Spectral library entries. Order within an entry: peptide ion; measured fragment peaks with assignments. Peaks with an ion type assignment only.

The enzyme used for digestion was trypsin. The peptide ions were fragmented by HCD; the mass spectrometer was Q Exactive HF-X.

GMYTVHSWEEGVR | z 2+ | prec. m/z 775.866
104.0533 (0.041) = imm M / 110.0716 (0.177) = imm H / 136.0777 (0.479) = imm Y / 161.0766 (0.101) = a2 /
173.1310 (0.045) = internal TV-CO / 175.1215 (0.174) = y1 / 189.0719 (0.130) = b2 / 201.1259 (0.048) = internal TV /
225.1016 (0.051) = internal HS / 237.1288 (0.048) = internal YT-CO / 247.1111 (0.091) = internal YT-H2O / 265.1216 (0.102) = internal YT /
331.2132 (0.217) = y3 / 338.1856 (0.036) = internal TVH / 352.1370 (0.160) = b3 / 435.1756 (0.336) = b4-H2O /
443.2293 (0.018) = y4-NH3 / 453.1863 (0.219) = b4 / 460.2580 (0.183) = y4 / 491.2371 (0.125) = y8-H2O 2+ /
500.2427 (0.405) = y8 2+ / 524.2605 (0.039) = a5 / 534.2456 (0.184) = b5-H2O / 540.2266 (0.017) = internal HSWE /
540.7730 (0.040) = y9-H2O 2+ / 549.7770 (0.092) = y9 2+ / 552.2567 (0.046) = b5 / 589.3030 (0.098) = y5 /
591.2973 (0.043) = y10-H2O 2+ / 600.3024 (0.143) = y10 2+ / 661.3213 (0.087) = a6 / 671.3047 (0.034) = b6-H2O /
672.8300 (0.057) = y11-H2O 2+ / 681.8347 (0.216) = y11 2+ / 689.3154 (0.139) = b6 / 766.8616 (0.197) = p-H2O 2+ /
862.4170 (0.735) = y7 / 962.4409 (0.016) = b8 / 981.4678 (0.061) = y8-H2O / 982.4593 (0.042) = y8-NH3 /
999.4775 (1.000) = y8 / 1091.4744 (0.026) = b9 / 1098.5474 (0.259) = y9 / 1199.5959 (0.186) = y10 /
1277.5543 (0.020) = b11 / 1362.6602 (0.065) = y11
Match confidence: 0.99